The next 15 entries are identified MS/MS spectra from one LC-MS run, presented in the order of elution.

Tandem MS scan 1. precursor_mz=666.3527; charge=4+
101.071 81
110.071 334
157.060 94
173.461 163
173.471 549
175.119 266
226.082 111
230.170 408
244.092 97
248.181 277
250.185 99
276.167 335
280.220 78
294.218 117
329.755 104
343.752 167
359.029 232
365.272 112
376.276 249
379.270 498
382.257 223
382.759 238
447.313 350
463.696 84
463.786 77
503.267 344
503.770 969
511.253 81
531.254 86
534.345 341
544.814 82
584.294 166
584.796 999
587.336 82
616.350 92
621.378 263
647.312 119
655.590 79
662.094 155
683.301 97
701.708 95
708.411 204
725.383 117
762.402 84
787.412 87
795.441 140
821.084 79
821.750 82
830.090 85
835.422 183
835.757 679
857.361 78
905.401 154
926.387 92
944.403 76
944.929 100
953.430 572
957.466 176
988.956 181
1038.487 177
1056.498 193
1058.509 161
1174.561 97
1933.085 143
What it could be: {"[TMT6plex]-K[TMT6plex]VAPTSSQNTEREESAQGER": "strong, 90%"}
Fragment assignments: Q immonium (101.071) | y1 (175.119) | whole tag (230.170) | b1²⁺ (294.218) | b2²⁺ (343.752) | b3²⁺ (379.270) | y9²⁺ (531.254) | y6 (647.312) | prec-NH3⁴⁺ (662.094) | b15³⁺ (701.708) | b16³⁺ (725.383) | b19³⁺ (830.090) | y8 (905.401) | y17²⁺ (953.430) | y18²⁺ (988.956) | y19²⁺ (1038.487)

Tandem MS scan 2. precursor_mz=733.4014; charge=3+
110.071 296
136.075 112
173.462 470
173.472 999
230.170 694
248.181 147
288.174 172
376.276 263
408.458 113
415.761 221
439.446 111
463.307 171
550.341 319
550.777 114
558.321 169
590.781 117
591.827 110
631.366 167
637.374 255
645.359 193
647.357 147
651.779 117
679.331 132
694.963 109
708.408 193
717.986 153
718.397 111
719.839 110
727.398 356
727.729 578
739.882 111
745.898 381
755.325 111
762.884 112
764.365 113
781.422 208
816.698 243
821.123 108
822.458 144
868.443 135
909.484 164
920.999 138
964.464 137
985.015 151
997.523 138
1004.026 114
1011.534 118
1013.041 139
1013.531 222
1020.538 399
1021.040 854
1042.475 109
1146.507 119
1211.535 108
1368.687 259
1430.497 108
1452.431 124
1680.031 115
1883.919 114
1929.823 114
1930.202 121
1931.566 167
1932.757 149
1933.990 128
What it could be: {"[TMT6plex]-ENK[TMT6plex]PSTSSSNASSSK[TMT6plex]": "very strong, 99%"}
Fragment assignments: whole tag (230.170) | y1 (376.276) | b3²⁺ (415.761) | y2 (463.307) | y3 (550.341) | b6²⁺ (558.321) | y4 (637.374) | b8²⁺ (645.359) | y5 (708.408) | prec-H2O³⁺ (727.398) | prec-NH3³⁺ (727.729) | b10²⁺ (745.898) | b11²⁺ (781.422) | y6 (822.458) | b13²⁺ (868.443) | y7 (909.484) | y12 (1368.687)

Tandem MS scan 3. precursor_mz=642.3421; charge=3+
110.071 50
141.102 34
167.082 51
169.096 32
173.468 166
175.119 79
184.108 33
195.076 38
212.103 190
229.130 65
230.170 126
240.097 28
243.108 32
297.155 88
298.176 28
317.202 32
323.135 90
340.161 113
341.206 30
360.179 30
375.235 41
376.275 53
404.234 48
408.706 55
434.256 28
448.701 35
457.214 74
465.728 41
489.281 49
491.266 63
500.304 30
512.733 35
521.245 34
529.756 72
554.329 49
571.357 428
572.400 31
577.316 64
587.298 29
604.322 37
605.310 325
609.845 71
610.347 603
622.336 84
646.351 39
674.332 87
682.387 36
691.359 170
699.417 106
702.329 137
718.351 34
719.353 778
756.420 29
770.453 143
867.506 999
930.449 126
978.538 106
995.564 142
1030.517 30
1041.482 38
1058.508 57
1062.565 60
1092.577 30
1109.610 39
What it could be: {"[TMT6plex]-SSSNNPNQPAQPVTVR": "very strong, 99%"}
Fragment assignments: PA-CO internal (141.102) | PA internal (169.096) | y1 (175.119) | NP-CO internal (184.108) | NP internal (212.103) | whole tag (230.170) | NQ internal (243.108) | QPA internal (297.155) | PVT internal (298.176) | b1 (317.202) | PNQ internal (340.161) | y6-H2O²⁺ (341.206) | y3 (375.235) | b2 (404.234) | y8²⁺ (434.256) | y9-H2O²⁺ (489.281) | b3 (491.266) | y5-NH3 (554.329) | y5 (571.357) | a4 (577.316) | b4-H2O (587.298) | b4 (605.310) | y6-NH3 (682.387) | a5 (691.359) | y6 (699.417) | b5-NH3 (702.329) | b5 (719.353) | y7 (770.453) | y8 (867.506) | b7 (930.449) | y9-NH3 (978.538) | y9 (995.564) | a8 (1030.517) | b8-NH3 (1041.482) | b8 (1058.508) | y10-NH3 (1092.577) | y10 (1109.610)

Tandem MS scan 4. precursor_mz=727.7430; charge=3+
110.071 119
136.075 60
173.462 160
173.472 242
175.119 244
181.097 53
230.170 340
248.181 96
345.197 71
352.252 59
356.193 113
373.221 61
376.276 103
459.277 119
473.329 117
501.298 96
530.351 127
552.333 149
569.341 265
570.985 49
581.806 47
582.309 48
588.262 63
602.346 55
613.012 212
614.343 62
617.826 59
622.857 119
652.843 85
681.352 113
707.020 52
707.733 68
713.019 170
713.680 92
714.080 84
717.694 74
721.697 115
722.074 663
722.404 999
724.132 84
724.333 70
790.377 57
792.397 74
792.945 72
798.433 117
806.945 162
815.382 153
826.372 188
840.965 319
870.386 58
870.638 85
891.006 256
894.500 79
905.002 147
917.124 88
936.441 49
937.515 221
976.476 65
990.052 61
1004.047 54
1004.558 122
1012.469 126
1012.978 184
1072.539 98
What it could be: {"[TMT6plex]-DRPPAQPPRPAAEPVPTR": "strong, 90%"}
Fragment assignments: y1 (175.119) | whole tag (230.170) | b1 (345.197) | y3-NH3 (356.193) | y3 (373.221) | b2 (501.298) | y5 (569.341) | y17³⁺ (613.012) | b9-NH3²⁺ (614.343) | b9²⁺ (622.857) | y6-NH3 (681.352) | b13-NH3²⁺ (798.433) | b13²⁺ (806.945) | y16²⁺ (840.965) | b6 (894.500) | b15²⁺ (905.002) | y9 (937.515) | b17²⁺ (1004.047)

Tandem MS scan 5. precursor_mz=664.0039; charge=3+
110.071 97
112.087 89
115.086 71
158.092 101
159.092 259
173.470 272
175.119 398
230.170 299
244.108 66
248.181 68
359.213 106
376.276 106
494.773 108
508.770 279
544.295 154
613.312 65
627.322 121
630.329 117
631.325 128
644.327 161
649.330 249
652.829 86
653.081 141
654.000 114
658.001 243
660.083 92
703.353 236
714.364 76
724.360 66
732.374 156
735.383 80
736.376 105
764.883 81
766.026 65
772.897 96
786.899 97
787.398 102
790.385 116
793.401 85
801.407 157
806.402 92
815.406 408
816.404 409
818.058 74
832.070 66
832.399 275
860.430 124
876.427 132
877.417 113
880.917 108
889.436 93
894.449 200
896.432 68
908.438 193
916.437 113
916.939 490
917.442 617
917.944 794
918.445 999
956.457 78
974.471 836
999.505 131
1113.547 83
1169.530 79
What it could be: {"[TMT6plex]-EGQSTQRPSSPSTGWR": "very strong, 99%"}
Fragment assignments: R-NH3 immonium (112.087) | y1-NH3 (158.092) | W immonium (159.092) | y1 (175.119) | whole tag (230.170) | GW internal (244.108) | b1 (359.213) | b7²⁺ (508.770) | b3 (544.295) | b4-H2O (613.312) | b4 (631.325) | b10²⁺ (644.327) | prec-H2O³⁺ (658.001) | y6 (703.353) | b5-H2O (714.364) | b5 (732.374) | b12²⁺ (736.376) | b13²⁺ (786.899) | b13²⁺+i (787.398) | y7 (790.385) | b14-H2O²⁺ (806.402) | b14²⁺ (815.406) | y15²⁺ (816.404) | b6 (860.430) | y8 (877.417) | b15²⁺ (908.438) | y9-H2O (956.457) | y9 (974.471) | b7-NH3 (999.505) | y10-NH3 (1113.547)

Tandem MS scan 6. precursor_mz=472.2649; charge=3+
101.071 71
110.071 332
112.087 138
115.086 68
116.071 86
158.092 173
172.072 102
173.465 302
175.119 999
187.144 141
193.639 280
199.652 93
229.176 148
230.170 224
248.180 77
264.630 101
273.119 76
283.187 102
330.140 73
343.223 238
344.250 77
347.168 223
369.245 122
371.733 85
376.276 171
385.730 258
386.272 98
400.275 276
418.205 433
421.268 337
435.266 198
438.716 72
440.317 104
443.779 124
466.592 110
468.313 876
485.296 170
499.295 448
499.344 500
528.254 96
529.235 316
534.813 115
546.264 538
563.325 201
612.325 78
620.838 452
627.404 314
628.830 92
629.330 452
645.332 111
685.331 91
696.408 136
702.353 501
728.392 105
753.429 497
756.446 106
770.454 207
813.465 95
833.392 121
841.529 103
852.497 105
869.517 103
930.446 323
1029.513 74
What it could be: {"[TMT6plex]-RVPMGVQAGDR": "very strong, 99%"}
Fragment assignments: Q immonium (101.071) | R-NH3 immonium (112.087) | y1-NH3 (158.092) | y1 (175.119) | b1²⁺ (193.639) | whole tag (230.170) | y5-H2O²⁺ (264.630) | y2-NH3 (273.119) | b3-NH3²⁺ (283.187) | y3-NH3 (330.140) | y3 (347.168) | b5²⁺ (385.730) | b1 (386.272) | y4 (418.205) | b6²⁺ (435.266) | prec-NH3³⁺ (466.592) | b2-NH3 (468.313) | b7²⁺ (499.295) | y5-H2O (528.254) | y5-NH3 (529.235) | b8²⁺ (534.813) | y5 (546.264) | b9²⁺ (563.325) | b10-NH3²⁺ (612.325) | b10²⁺ (620.838) | y6 (645.332) | y7-NH3 (685.331) | b4-NH3 (696.408) | y7 (702.353) | b5-NH3 (753.429) | b5 (770.454) | y8 (833.392) | a6 (841.529) | b6-NH3 (852.497) | b6 (869.517) | y9 (930.446) | y10 (1029.513)

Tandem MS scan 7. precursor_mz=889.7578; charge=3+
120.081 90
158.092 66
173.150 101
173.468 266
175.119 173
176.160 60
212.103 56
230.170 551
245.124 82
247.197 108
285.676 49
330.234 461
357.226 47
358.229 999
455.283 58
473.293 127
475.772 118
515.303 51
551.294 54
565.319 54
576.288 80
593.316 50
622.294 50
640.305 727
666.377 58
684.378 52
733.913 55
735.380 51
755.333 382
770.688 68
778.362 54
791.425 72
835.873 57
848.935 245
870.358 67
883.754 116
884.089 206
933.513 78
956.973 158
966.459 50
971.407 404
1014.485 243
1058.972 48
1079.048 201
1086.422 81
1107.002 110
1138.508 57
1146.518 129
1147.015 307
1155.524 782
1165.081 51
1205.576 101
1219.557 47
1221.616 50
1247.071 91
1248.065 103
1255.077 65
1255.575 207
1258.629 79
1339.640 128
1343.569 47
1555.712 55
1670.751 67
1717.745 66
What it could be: {"[TMT6plex]-QPPNQRPGGYGSLDTDDGSSFSR": "very strong, 99%"}
Fragment assignments: F immonium (120.081) | y1-NH3 (158.092) | y1 (175.119) | PN internal (212.103) | whole tag (230.170) | y2-NH3 (245.124) | a1 (330.234) | b1 (358.229) | b2 (455.283) | b6²⁺ (475.772) | PPNQR internal (593.316) | y6-H2O (622.294) | y6 (640.305) | b4 (666.377) | y7 (755.333) | y22³⁺ (770.688) | b13²⁺ (791.425) | b14²⁺ (848.935) | y8 (870.358) | prec-H2O³⁺ (883.754) | prec-NH3³⁺ (884.089) | b6-NH3 (933.513) | b16²⁺ (956.973) | y9 (971.407) | b17²⁺ (1014.485) | y21²⁺ (1107.002) | y22-H2O²⁺ (1146.518) | y22-NH3²⁺ (1147.015) | y22²⁺ (1155.524) | b22²⁺ (1247.071) | y13 (1343.569) | y17 (1717.745)

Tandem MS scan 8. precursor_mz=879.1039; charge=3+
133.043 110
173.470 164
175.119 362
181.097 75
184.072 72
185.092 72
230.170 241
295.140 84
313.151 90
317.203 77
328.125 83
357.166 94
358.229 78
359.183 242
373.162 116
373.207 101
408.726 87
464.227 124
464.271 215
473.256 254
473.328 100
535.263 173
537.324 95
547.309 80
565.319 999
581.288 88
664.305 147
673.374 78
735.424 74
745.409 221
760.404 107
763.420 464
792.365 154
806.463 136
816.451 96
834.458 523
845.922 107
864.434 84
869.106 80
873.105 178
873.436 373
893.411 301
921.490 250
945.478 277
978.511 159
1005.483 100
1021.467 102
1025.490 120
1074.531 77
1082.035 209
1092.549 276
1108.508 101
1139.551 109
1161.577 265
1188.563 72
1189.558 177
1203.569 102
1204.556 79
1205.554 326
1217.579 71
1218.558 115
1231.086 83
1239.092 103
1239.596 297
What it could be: {"[TMT6plex]-QDLSSMNSINSQRPLNNSGTSR": "strong, 90%"}
Fragment assignments: y1 (175.119) | whole tag (230.170) | b1 (358.229) | b2 (473.256) | b4 (673.374) | b5 (760.404) | b13²⁺ (845.922) | y16-NH3²⁺ (864.434) | prec-H2O³⁺ (873.105) | prec-NH3³⁺ (873.436) | y9 (945.478) | b7 (1005.483) | y19²⁺ (1025.490) | y20²⁺ (1082.035) | y21²⁺ (1139.551)

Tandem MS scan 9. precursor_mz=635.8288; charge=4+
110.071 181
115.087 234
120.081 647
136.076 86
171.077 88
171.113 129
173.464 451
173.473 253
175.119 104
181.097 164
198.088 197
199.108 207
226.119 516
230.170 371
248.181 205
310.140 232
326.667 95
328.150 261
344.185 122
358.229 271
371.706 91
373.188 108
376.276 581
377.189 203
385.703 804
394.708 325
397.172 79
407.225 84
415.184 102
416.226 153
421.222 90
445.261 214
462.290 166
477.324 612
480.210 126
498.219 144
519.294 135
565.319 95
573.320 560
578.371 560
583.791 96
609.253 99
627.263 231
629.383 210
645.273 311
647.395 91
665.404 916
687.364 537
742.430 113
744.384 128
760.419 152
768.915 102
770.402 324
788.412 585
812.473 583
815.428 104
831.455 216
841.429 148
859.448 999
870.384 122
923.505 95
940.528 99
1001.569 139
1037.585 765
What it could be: {"[TMT6plex]-QSQNTAPTESTEPQFSTTK[TMT6plex]": "very strong, 99%"}
Fragment assignments: F immonium (120.081) | PT-CO internal (171.113) | PT-H2O internal (181.097) | PT internal (199.108) | PQ internal (226.119) | whole tag (230.170) | PTE-H2O internal (310.140) | PTE internal (328.150) | b1 (358.229) | PQF internal (373.188) | y1 (376.276) | PTES internal (415.184) | b2 (445.261) | y2 (477.324) | y7²⁺ (519.294) | b3 (573.320) | y3 (578.371) | PTESTE internal (645.273) | y4-H2O (647.395) | y4 (665.404) | b4 (687.364) | a5 (760.419) | b5-H2O (770.402) | b5 (788.412) | y5 (812.473) | a6 (831.455) | y13²⁺ (841.429) | b6 (859.448) | y6-NH3 (923.505) | y6 (940.528) | y7 (1037.585)

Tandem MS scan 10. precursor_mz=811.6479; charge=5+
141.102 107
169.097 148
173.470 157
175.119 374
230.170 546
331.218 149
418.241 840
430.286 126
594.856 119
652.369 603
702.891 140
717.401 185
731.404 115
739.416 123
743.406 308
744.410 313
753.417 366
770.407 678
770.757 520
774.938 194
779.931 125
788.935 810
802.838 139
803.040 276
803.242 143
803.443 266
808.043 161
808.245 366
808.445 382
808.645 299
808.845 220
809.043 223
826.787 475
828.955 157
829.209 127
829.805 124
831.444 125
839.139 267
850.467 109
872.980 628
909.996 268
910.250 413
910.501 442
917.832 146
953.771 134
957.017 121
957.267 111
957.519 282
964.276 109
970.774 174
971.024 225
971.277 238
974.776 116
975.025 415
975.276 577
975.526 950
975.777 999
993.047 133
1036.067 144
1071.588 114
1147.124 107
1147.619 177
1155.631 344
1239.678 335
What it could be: {"[TMT6plex]-TVSAENK[TMT6plex]DTTAPAPAASSK[TMT6plex]PNPFGGARPIDTAAR": "strong, 90%"}
Fragment assignments: AP-CO internal (141.102) | AP internal (169.097) | y1 (175.119) | whole tag (230.170) | b1 (331.218) | y4 (418.241) | b2 (430.286) | b7²⁺ (594.856) | b8²⁺ (652.369) | b9²⁺ (702.891) | b5 (717.401) | y7 (743.406) | b10-H2O²⁺ (744.410) | b10²⁺ (753.417) | y15²⁺ (770.407) | y21³⁺ (770.757) | b11-H2O²⁺ (779.931) | b11²⁺ (788.935) | a6 (803.443) | prec-H2O⁵⁺ (808.043) | prec-NH3⁵⁺ (808.245) | prec-NH3⁵⁺+i (808.445) | prec-NH3⁵⁺+2i (808.645) | prec-NH3⁵⁺+3i (808.845) | y23³⁺ (826.787) | b12-NH3²⁺ (828.955) | b6 (831.444) | b19³⁺ (839.139) | y24³⁺ (850.467) | b13²⁺ (872.980) | y26³⁺ (917.832) | b15²⁺ (957.017) | b17²⁺ (1036.067) | y19²⁺ (1071.588) | y21-NH3²⁺ (1147.124) | y21-NH3²⁺+i (1147.619) | y21²⁺ (1155.631) | y23²⁺ (1239.678)

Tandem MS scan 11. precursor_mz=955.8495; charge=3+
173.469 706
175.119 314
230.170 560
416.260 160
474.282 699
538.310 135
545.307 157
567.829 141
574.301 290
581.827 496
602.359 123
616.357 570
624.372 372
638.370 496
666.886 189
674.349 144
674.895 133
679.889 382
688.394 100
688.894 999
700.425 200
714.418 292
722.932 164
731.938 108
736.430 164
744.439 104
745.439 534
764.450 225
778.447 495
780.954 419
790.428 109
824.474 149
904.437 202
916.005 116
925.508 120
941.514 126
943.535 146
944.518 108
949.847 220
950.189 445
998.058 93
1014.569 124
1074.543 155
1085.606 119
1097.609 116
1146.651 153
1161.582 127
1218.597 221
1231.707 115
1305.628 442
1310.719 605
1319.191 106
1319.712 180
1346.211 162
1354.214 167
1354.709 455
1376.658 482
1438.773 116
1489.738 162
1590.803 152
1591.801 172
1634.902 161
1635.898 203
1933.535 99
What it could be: {"[TMT6plex]-STGK[TMT6plex]DQSITIASGSGLTEEEIQR": "very strong, 99%"}
Fragment assignments: y1 (175.119) | whole tag (230.170) | y3 (416.260) | b5²⁺ (474.282) | b6²⁺ (538.310) | y4 (545.307) | b7²⁺ (581.827) | b8²⁺ (638.370) | y5 (674.349) | b9-H2O²⁺ (679.889) | b9²⁺ (688.894) | b10-H2O²⁺ (736.430) | b10²⁺ (745.439) | b11²⁺ (780.954) | b12²⁺ (824.474) | y7 (904.437) | b15-H2O²⁺ (916.005) | prec-H2O³⁺ (949.847) | prec-H2O³⁺+i (950.189) | y9 (1074.543) | y10 (1161.582) | y11 (1218.597) | y12 (1305.628) | b22²⁺ (1346.211) | y13 (1376.658) | y14 (1489.738) | y15 (1590.803) | y15+i (1591.801)

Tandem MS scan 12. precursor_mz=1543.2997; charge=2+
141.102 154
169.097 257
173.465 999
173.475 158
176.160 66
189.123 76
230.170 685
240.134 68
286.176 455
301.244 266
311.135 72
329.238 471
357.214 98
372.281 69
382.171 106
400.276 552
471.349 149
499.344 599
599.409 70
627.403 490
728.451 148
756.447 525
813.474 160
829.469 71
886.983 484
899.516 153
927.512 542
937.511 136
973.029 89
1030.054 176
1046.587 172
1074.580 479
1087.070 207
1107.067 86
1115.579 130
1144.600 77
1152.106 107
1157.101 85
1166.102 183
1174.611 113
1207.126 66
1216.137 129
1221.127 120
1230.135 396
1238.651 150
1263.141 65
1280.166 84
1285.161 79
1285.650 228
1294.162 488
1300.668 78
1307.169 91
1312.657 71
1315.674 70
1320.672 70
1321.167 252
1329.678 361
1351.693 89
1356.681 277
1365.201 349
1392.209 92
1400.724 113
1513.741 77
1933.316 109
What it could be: {"[TMT6plex]-VAVQEGNFPEK[TMT6plex]DTANNGTQQAAAPAV": "very strong, 99%"}
Fragment assignments: AP-CO internal (141.102) | AP internal (169.097) | y2 (189.123) | whole tag (230.170) | AAP internal (240.134) | y3 (286.176) | a1 (301.244) | b1 (329.238) | y4 (357.214) | a2 (372.281) | b2 (400.276) | a3 (471.349) | b3 (499.344) | a4 (599.409) | b4 (627.403) | a5 (728.451) | b5 (756.447) | b6 (813.474) | a7 (899.516) | b7 (927.512) | b13²⁺ (937.511) | b14²⁺ (973.029) | b15²⁺ (1030.054) | a8 (1046.587) | b8 (1074.580) | b16²⁺ (1087.070) | b17-NH3²⁺ (1107.067) | b17²⁺ (1115.579) | b18-H2O²⁺ (1157.101) | b18²⁺ (1166.102) | b19-H2O²⁺ (1221.127) | b19²⁺ (1230.135) | b20-H2O²⁺ (1285.161) | b20-NH3²⁺ (1285.650) | b20²⁺ (1294.162) | b10 (1300.668) | b21-H2O²⁺ (1320.672) | b21-NH3²⁺ (1321.167) | b21²⁺ (1329.678) | b22-NH3²⁺ (1356.681) | b22²⁺ (1365.201) | b23-NH3²⁺ (1392.209) | b23²⁺ (1400.724)

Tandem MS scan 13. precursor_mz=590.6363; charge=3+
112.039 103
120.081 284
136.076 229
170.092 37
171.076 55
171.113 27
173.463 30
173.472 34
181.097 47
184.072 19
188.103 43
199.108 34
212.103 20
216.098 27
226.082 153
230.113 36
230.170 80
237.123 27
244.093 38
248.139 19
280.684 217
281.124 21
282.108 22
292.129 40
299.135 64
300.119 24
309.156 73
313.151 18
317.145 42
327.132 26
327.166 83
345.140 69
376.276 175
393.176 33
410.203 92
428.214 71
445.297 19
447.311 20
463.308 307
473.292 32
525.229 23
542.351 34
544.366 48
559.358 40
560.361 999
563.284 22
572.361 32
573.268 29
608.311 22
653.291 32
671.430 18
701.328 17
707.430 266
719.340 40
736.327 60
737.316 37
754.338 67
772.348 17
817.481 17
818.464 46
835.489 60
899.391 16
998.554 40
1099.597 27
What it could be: {"[Acetyl]-SNTPTQTYQFPSK[TMT6plex]": "very strong, 99%"}
Fragment assignments: F immonium (120.081) | Y immonium (136.076) | TP-CO internal (171.113) | TP-H2O internal (181.097) | TP internal (199.108) | TQ-H2O internal (212.103) | a2 (216.098) | b2-H2O (226.082) | TQ internal (230.113) | whole tag (230.170) | b2 (244.093) | y3²⁺ (280.684) | YQ internal (292.129) | PTQ-H2O internal (309.156) | NTP internal (313.151) | a3 (317.145) | b3-H2O (327.132) | PTQ internal (327.166) | b3 (345.140) | y1 (376.276) | QTY internal (393.176) | TPTQ internal (428.214) | y2-H2O (445.297) | y2 (463.308) | b5-H2O (525.229) | y3-H2O (542.351) | y3 (560.361) | b6-H2O (653.291) | y4 (707.430) | PTQTYQ internal (719.340) | b7-H2O (754.338) | b7 (772.348) | y5-H2O (817.481) | y5-NH3 (818.464) | y5 (835.489) | y6 (998.554) | y7 (1099.597)

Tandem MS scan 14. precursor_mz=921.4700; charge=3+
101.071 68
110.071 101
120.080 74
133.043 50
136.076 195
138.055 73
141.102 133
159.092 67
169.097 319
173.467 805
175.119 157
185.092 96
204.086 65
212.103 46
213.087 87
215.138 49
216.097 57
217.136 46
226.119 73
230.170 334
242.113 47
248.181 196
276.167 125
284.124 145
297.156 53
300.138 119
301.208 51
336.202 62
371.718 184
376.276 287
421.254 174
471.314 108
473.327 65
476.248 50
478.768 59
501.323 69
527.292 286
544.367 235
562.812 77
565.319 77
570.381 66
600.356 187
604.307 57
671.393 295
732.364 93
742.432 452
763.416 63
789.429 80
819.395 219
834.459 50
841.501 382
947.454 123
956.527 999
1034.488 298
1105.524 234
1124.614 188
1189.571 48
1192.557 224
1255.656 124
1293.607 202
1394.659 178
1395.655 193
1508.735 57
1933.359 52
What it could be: {"[TMT6plex]-AAVEAAVDPAMITTSASQSQQAETR": "very strong, 99%"}
Fragment assignments: Q immonium (101.071) | PA-CO internal (141.102) | PA internal (169.097) | y1 (175.119) | DP-CO internal (185.092) | DP internal (213.087) | IT internal (215.138) | SQ internal (216.097) | whole tag (230.170) | y2 (276.167) | DPA internal (284.124) | PAM internal (300.138) | b1 (301.208) | b3 (471.314) | y4 (476.248) | b4 (600.356) | y5 (604.307) | b5 (671.393) | y6 (732.364) | b6 (742.432) | y7 (819.395) | b7 (841.501) | y8 (947.454) | b8 (956.527) | y9 (1034.488) | y10 (1105.524) | b10 (1124.614) | y11 (1192.557) | b11 (1255.656) | y12 (1293.607) | y13 (1394.659) | y13+i (1395.655)

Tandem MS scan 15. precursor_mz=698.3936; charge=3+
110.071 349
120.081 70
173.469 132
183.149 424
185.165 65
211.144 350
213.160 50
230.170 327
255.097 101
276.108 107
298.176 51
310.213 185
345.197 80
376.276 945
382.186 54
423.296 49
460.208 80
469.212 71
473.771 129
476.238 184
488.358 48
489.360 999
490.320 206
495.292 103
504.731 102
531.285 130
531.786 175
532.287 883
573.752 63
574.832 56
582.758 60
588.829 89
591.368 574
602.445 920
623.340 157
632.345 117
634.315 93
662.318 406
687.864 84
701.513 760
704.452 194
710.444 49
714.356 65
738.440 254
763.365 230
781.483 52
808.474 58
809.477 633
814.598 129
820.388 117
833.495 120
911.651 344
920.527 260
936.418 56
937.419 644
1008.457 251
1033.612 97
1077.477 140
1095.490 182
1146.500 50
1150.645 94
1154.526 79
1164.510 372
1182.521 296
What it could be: {"[TMT6plex]-LFTFAHNLSEITNK[TMT6plex]": "strong, 90%"}
Fragment assignments: H immonium (110.071) | F immonium (120.081) | whole tag (230.170) | y1 (376.276) | b6²⁺ (473.771) | b2 (490.320) | b3 (591.368) | y4 (704.452) | a4 (710.444) | b4 (738.440) | a5 (781.483) | b5 (809.477) | y5 (833.495) | y6 (920.527) | y7 (1033.612)

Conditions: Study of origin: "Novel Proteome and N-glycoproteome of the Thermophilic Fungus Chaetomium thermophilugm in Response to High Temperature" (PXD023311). The biological material was derived from Thermochaetoides thermophila. The protein sample was treated with trypsin for digestion. The measurements used Q Exactive Plus as the mass spectrometer and HCD for fragmentation.